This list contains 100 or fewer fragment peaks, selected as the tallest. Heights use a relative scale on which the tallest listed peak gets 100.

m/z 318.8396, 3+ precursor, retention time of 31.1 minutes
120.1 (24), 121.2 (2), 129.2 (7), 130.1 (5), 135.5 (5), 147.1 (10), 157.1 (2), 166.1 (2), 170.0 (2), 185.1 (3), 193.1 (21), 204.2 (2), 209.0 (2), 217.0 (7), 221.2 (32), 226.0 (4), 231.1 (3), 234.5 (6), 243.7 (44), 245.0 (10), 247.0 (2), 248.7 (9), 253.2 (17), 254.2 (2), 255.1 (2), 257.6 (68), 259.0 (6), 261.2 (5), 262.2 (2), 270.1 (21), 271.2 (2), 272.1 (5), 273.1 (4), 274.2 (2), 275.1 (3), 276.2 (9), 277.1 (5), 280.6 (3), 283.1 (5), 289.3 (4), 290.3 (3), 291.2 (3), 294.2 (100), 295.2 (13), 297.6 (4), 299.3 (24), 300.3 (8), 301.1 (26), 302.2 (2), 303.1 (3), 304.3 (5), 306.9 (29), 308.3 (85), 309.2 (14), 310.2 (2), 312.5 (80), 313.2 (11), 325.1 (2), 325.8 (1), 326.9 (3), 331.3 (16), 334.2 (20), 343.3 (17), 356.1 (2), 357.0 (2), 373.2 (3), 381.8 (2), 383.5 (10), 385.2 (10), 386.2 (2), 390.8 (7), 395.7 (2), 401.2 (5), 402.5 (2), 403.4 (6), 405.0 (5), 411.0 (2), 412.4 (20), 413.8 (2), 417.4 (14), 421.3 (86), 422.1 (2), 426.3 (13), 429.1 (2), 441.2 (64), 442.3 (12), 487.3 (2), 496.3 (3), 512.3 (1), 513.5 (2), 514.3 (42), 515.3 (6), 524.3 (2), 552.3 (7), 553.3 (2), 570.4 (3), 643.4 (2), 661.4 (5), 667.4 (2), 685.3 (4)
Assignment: LRDEFFK, 99%
Monoisotopic mass: 953.4971 Da
Precursor error: -0.1 ppm
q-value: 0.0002
Ions assigned: 147.1 (y1) | 294.2 (y2) | 441.2 (y3) | 221.2 (y3 2+) | 570.4 (y4) | 685.3 (y5) | 343.3 (y5 2+) | 421.3 (y6 2+) | 270.1 (b2) | 385.2 (b3) | 193.1 (b3 2+) | 514.3 (b4) | 257.6 (b4 2+) | 661.4 (b5) | 331.3 (b5 2+) | 276.2 (y2-H2O) | 412.4 (y6-H2O 2+) | 253.2 (b2-NH3) | 248.7 (b4-H2O 2+) | 313.2 (p-H2O 3+) | 120.1 (F immonium) | 386.2 (b3 isotope) | 442.3 (y3 isotope) | 515.3 (b4 isotope)

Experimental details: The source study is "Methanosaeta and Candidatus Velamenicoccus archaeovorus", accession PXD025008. Conditions of this sample: run type: fraction series; organism: Methanosaeta and Candidatus Velamenicoccus archaeovorus (enrichment culture); material: cells; medium: methanogenic medium with limonene as carbon source; extract: 10 000 S pellet (10kS cells); fraction: gel slice 01. enzyme=trypsin. MS instrument: LTQ Orbitrap Velos | fragmentation: CID. Low-resolution MS/MS; allow 0.5 m/z on fragment masses.